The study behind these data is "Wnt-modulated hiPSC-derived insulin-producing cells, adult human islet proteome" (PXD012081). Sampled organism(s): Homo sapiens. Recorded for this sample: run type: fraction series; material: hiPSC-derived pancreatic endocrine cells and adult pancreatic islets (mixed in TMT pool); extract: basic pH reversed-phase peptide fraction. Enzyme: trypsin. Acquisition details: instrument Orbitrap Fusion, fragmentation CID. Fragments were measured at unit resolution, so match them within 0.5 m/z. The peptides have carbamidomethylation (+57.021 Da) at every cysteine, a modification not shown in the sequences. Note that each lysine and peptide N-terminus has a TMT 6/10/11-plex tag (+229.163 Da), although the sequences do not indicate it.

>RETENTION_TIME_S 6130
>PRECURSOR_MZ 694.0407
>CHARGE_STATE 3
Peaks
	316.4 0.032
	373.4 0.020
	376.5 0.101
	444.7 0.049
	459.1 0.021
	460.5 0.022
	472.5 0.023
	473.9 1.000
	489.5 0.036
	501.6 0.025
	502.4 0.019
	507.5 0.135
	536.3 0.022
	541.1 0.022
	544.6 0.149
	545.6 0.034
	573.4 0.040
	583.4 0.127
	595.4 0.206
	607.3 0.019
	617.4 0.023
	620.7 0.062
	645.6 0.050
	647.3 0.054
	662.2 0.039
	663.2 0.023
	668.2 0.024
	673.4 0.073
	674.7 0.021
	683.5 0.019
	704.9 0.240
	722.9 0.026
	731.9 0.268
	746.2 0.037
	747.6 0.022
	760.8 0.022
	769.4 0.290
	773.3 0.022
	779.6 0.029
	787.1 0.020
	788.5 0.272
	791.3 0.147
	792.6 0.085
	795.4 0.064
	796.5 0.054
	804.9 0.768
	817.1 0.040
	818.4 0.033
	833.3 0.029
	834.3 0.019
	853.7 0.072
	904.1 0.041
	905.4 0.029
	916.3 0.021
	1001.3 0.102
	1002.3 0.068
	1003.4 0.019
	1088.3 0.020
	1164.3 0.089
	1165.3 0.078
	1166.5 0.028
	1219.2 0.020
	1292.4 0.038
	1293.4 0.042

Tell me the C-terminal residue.
Lysine, K.

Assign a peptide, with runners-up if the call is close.
TEIMSPLYQDEAPK
Probability: 0.99
Not ruled out: none

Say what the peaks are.
376.5,y1
544.6,y3
545.6,y3 M+1
573.4,b3
673.4,y4
788.5,y5
791.3,b5
804.9,b12++

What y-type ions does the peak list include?
y1, y3, y4 and y5.

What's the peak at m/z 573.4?
Peak m/z 573.4 -> b3: the first 3 residues (TEI), charge 1+.

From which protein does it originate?
pre-rRNA 2'-O-ribose RNA methyltransferase FTSJ3 (FTSJ3, Q8IY81), residues 580 to 593.

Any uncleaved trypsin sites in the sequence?
Count: 0.